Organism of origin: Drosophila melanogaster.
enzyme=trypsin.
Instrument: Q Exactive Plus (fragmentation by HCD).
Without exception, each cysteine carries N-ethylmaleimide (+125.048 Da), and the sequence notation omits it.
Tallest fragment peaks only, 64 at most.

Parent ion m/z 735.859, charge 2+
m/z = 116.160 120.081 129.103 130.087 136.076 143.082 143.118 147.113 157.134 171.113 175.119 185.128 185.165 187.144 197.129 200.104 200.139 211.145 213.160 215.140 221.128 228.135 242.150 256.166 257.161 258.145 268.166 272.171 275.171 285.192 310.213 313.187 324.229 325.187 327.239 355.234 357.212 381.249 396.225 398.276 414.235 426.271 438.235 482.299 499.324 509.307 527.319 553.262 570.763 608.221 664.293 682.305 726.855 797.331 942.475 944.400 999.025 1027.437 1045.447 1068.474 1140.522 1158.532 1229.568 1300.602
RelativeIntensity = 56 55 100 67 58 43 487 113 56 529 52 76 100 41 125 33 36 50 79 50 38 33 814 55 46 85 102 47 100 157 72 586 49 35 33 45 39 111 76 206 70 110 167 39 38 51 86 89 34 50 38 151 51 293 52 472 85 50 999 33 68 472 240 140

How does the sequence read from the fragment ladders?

Precursor m/z 735.859, charge 2+, neutral mass 1469.703 Da.

The y ladder begins at 19.018 (water plus a proton) and is read from the C-terminus:
y1 147.113: +128.095 = K
y2 275.171: +128.058 = Q
y3 438.235: +163.064 = Y
y4 553.262: +115.027 = D
y5 682.305: +129.043 = E
y6 797.331: +115.026 = D
y7 944.400: +147.069 = F
y8 1045.447: +101.047 = T
y9 1158.532: +113.085 = L/I
y10 1229.568: +71.036 = A
y11 1300.602: +71.034 = A
From the end of the y ladder to the whole peptide (MH+): 170.11 = perhaps A + V, or G + L/I (order unknown)

b series (read from the N-terminus; start 1.007, a proton):
b2 171.113: +170.106 = perhaps A + V, or G + L/I (order unknown)
b3 242.150: +71.037 = A
b4 313.187: +71.037 = A
b5 426.271: +113.084 = L/I
b6 527.319: +101.048 = T

Sequence with mass gaps: {170.106}AALTFDEDYQK. Each L may be isoleucine.

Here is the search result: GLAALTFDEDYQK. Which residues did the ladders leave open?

170.106 Da is GL, whose residues add up to 170.106.
Peptide mass: 1469.704 Da (calculated).

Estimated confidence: 99%
Explained peaks:
y1: 147.11
y2: 275.17
y3: 438.24
y4: 553.26
y5: 682.31
y6: 797.33
y7: 944.40
y8: 1045.45
y9: 1158.53
y10: 1229.57
y11: 1300.60
b2: 171.11
b3: 242.15
b4: 313.19
b5: 426.27
b6: 527.32
y1-H2O: 129.10
y1-NH3: 130.09
y2-H2O: 257.16
y2-NH3: 258.15
y5-H2O: 664.29
y8-H2O: 1027.44
y9-H2O: 1140.52
y9-H2O(2+): 570.76
b6-H2O: 509.31
a2: 143.12
a4: 285.19
a5: 398.28
a6: 499.32
p-H2O(2+): 726.86
AA internal: 143.08
LA-CO internal: 157.13
LA internal: 185.13
LT-CO internal: 187.14
LT-H2O internal: 197.13
LT internal: 215.14
LAA internal: 256.17
AALT internal: 357.21
Imm-F: 120.08
Imm-Y: 136.08